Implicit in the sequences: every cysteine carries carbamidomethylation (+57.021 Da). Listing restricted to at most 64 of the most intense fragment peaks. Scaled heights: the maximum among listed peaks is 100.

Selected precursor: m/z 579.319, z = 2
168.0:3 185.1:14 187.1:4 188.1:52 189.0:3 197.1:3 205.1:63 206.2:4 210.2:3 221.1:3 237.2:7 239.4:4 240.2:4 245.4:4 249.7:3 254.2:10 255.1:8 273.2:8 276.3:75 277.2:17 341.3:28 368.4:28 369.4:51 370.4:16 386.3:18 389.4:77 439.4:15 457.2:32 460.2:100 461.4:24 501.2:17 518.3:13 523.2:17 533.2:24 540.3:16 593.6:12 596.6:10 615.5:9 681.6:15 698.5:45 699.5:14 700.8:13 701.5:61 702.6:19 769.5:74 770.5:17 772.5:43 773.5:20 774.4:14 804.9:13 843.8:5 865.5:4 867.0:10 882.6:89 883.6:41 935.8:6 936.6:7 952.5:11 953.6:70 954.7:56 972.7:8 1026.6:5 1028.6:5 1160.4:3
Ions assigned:
- y1, 205.1
- y2, 276.3
- y3, 389.4
- y4, 460.2
- y6, 701.5
- y7, 772.5
- y9, 972.7
- b3, 273.2
- b4, 386.3
- b5, 457.2
- b7, 698.5
- b8, 769.5
- b9, 882.6
- b10, 953.6
- y1-H2O, 187.1
- b5-H2O, 439.4
- b9-NH3, 865.5
- b10-NH3, 936.6
- y4 M+1, 461.4
- b7 M+1, 699.5
- y6 M+1, 702.6
- b8 M+1, 770.5
- y7 M+1, 773.5
- b9 M+1, 883.6
Match: GQSLAQLALAW (very high)
Modifications: none
Theoretical neutral mass: 1156.6241 Da
Cleavages seen: 8 of 10
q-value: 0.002
Precursor neutral mass: 1156.623 Da

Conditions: Enzymatic digestion was performed using trypsin. MS used: LTQ Orbitrap Velos. Fragment tolerance: 0.5 m/z.